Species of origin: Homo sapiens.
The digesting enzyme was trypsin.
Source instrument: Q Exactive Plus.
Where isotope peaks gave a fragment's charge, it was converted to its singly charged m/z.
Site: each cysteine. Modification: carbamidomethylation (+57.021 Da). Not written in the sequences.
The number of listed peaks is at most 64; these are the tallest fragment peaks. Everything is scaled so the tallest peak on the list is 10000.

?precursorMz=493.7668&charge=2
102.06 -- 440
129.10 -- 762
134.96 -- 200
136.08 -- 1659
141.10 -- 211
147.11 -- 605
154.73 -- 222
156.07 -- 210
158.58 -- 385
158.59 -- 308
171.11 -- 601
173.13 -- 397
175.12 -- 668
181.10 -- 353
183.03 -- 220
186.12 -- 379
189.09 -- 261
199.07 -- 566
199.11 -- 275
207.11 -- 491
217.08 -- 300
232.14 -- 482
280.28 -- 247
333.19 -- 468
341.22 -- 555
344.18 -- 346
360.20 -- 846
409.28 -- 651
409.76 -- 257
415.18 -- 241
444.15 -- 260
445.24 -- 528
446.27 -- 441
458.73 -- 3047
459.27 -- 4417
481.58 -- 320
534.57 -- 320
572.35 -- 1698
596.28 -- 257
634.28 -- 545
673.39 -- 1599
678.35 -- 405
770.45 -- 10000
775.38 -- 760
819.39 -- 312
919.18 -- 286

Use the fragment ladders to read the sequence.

Precursor m/z 493.7668, charge 2+, neutral mass 985.519 Da.

For the y series, read from the C-terminus and start from water plus a proton (19.018):
y1 175.12: +156.10 = R
y2 232.14: +57.02 = G
y3 360.20: +128.06 = Q
y4 459.27: +99.07 = V
y5 572.35: +113.08 = L/I
y6 673.39: +101.04 = T
y7 770.45: +97.06 = P
MH+ minus the last y ion: 216.08 = a gap that could be D + T, or E + S

b series, read from the N-terminus, starting from a proton (1.007):
b2 217.08: +216.07 = a gap that could be D + T, or E + S
b4 415.18: +198.10 = a gap that could be P + T

So far the sequence reads {216.07}PTLVQGR, with masses in place of the unread parts. L is written for L/I.

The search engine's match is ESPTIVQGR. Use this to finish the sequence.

Gap 216.07 -> ES (216.075)
Whole peptide: calculated 985.519 Da, measured 985.519.

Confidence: 0.99
Fragment matches: 175.12 y1 | 232.14 y2 | 360.20 y3 | 459.27 y4 | 572.35 y5 | 673.39 y6 | 770.45 y7 | 217.08 b2 | 415.18 b4 | 199.07 b2-H2O | 102.06 a1 | 189.09 a2 | 171.11 int. PT-CO | 181.10 int. PT-H2O | 199.11 int. PT | 341.22 int. IVQ